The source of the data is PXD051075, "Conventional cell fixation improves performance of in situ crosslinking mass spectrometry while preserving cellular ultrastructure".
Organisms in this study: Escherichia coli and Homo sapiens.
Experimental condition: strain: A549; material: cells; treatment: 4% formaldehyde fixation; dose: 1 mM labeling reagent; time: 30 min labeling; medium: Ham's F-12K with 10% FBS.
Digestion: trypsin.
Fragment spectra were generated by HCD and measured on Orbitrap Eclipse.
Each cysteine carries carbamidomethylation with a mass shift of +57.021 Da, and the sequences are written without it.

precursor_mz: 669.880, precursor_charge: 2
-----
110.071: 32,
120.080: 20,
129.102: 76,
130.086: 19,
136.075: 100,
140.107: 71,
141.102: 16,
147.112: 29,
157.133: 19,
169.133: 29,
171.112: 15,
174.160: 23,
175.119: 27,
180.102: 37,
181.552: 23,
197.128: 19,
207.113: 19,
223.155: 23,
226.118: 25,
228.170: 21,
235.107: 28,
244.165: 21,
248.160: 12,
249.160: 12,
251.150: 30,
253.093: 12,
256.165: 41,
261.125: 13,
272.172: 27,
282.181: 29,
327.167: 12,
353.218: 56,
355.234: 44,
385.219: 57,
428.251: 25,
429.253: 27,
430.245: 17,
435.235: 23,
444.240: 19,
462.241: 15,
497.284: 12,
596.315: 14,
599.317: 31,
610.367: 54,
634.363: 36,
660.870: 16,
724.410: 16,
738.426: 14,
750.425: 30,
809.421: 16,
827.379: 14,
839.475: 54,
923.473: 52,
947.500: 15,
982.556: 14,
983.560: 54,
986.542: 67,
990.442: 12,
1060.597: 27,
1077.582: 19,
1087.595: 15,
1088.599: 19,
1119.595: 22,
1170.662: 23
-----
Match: APK(+56.03)FTQPLQPR
Chance of being right: 90%
Monoisotopic mass: 1337.7456 Da
Explained intensity: 26%
Cleavages seen: 8 of 10
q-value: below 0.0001
Organism: Homo sapiens
Precursor neutral mass: 1337.745 Da
Peak annotations: 120.08 (immonium F), 141.10 (a2+), 175.12 (y1+), 272.17 (y2+), 327.17 (TQP internal), 353.22 (b3+), 429.25 (PK(+56.03)F internal), 610.37 (y5+), 634.36 (y10++), 660.87 (parent-H2O++), 738.43 (y6+), 809.42 (b7-NH3+), 839.48 (y7+), 986.54 (y8+), 1170.66 (y9+)